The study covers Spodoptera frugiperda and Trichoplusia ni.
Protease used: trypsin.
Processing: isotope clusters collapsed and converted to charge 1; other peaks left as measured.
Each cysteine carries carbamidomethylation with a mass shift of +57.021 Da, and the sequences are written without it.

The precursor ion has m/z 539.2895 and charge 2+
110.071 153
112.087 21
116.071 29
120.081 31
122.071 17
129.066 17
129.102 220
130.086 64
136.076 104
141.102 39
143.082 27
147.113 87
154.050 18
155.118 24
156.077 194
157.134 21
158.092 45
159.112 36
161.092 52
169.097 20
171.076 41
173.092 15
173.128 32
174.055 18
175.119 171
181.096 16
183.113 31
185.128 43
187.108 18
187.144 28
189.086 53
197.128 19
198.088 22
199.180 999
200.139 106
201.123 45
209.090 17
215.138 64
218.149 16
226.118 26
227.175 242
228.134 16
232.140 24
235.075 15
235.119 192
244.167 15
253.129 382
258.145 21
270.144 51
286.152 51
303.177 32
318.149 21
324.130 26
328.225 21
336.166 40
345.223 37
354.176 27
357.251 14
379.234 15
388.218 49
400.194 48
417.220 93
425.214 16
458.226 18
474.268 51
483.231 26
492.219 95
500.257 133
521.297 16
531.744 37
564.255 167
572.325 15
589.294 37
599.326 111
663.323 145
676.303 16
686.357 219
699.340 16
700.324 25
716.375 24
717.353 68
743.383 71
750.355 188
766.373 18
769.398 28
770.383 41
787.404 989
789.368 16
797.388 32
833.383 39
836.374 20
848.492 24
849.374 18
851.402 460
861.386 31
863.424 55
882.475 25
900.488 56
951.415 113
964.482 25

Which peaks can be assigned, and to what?
112.087 imm(R-NH3); 158.092 y1-NH3; 175.119 y1; 199.180 a2; 227.175 b2; 286.152 y2-NH3; 303.177 y2; 328.225 b3; 400.194 y3-NH3; 417.220 y3; 500.257 y4-CH4SO; 564.255 y4; 599.326 y5-CH4SO; 663.323 y5; 686.357 y6-CH4SO; 750.355 y6; 787.404 y7-CH4SO; 851.402 y7; 900.488 y8-CH4SO; 964.482 y8

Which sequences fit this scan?
* LITSVM(ox)NQR: confident, 99%

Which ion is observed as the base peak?
At m/z 199.180 the ion is a2, which denotes the first 2 residues (LI), charge 1+, minus CO.